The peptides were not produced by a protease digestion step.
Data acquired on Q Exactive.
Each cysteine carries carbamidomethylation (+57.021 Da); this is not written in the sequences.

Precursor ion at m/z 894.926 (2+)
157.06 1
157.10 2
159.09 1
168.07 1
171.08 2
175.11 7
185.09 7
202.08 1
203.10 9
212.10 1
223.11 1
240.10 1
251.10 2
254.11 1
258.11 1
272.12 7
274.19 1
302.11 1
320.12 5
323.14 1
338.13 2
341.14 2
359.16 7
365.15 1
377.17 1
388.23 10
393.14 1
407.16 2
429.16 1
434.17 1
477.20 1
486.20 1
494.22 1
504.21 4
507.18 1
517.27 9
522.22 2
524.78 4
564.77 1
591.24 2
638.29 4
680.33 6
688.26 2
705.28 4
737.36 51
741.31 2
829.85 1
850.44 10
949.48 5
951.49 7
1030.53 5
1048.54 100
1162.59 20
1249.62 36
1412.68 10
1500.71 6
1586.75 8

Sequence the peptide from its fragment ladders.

At charge 2+, a precursor m/z of 894.926 gives a neutral mass of 1787.837 Da.

Here is the y series, read from the C-terminus and starting from water plus a proton (19.018):
y2 274.19: +255.17 = a gap that could be R + V
y3 388.23: +114.04 = N
y4 517.27: +129.04 = E
y5 680.33: +163.06 = Y
y6 737.36: +57.03 = G
y7 850.44: +113.08 = L/I
y8 951.49: +101.05 = T
y9 1048.54: +97.05 = P
y10 1162.59: +114.05 = N
y11 1249.62: +87.03 = S
y12 1412.68: +163.06 = Y
y14 1586.75: +174.07 = a mass that would fit S + S
The gap from the last y ion to the whole peptide (MH+) is 202.09, which corresponds to a gap that could be A + M, or T + T

Reading from the N-terminal end, the b series starts at a proton (1.007):
b2 203.10: +202.09 = a gap that could be A + M, or T + T
b4 377.17: +174.07 = a mass that would fit S + S
b? 741.31: +364.14 = unidentified residues

Combined: <202.09><174.07>YSNPTLGYEN<255.17>. These steps give only the mass of each gap. Read L as L or I.

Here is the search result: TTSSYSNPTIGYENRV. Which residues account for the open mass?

202.09 = TT (calculated 202.095)
174.07 = SS (calculated 174.064)
255.17 = RV (calculated 255.170)
Total: 1787.833 Da calculated, 1787.837 Da from the precursor.

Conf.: 99%
Fragment assignments: y2 = 274.19 | y3 = 388.23 | y4 = 517.27 | y5 = 680.33 | y6 = 737.36 | y7 = 850.44 | y8 = 951.49 | y9 = 1048.54 | y9²⁺ = 524.78 | y10 = 1162.59 | y11 = 1249.62 | y12 = 1412.68 | y14 = 1586.75 | b2 = 203.10 | b4 = 377.17 | b7 = 741.31 | y9-H2O = 1030.53 | b2-H2O = 185.09 | b3-H2O = 272.12 | b4-H2O = 359.16 | b5-H2O = 522.22 | a2 = 175.11 | internal SN = 202.08 | internal NP = 212.10 | internal SY-CO = 223.11 | internal SY = 251.10 | internal SSY-H2O = 320.12 | internal SSY = 338.13 | internal YSN = 365.15 | internal YEN = 407.16